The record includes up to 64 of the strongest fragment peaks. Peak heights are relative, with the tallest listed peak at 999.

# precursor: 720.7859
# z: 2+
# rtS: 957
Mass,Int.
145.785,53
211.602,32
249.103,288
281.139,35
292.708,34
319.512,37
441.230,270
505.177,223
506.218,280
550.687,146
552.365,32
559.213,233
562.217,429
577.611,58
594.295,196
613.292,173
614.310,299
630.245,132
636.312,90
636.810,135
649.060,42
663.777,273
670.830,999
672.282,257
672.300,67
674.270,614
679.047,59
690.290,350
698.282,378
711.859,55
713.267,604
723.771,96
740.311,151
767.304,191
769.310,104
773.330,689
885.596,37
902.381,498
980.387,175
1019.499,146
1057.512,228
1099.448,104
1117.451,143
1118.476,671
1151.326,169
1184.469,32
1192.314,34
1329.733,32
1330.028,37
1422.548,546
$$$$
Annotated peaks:
773.33,y5
674.27,y4
902.38,y6
767.30,b6
1117.45,y8
630.25,y9-18(2+)
1099.45,y8-18
Shortlist:
1) YC[Carbamidomethyl]TNEVY[Phospho]QQR: 0.90
Elemental formula: C57H86N17O23PS | Calculated monoisotopic mass: 1439.5541 Da | Error: +2.2 ppm | Share of listed intensity explained: 22% | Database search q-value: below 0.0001 | Protein: Rho guanine nucleotide exchange factor 26 (ARHGEF26, Q96DR7) | Location: 532-541 | Order taken from the database: Y1-C2, T3-N4, Y7-R10

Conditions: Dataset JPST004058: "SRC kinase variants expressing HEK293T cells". The sample originates from Homo sapiens. Conditions of this sample: strain: HEK293T; material: cell lysate; extract: TiO2 phosphopeptide enrichment. The protease here was trypsin.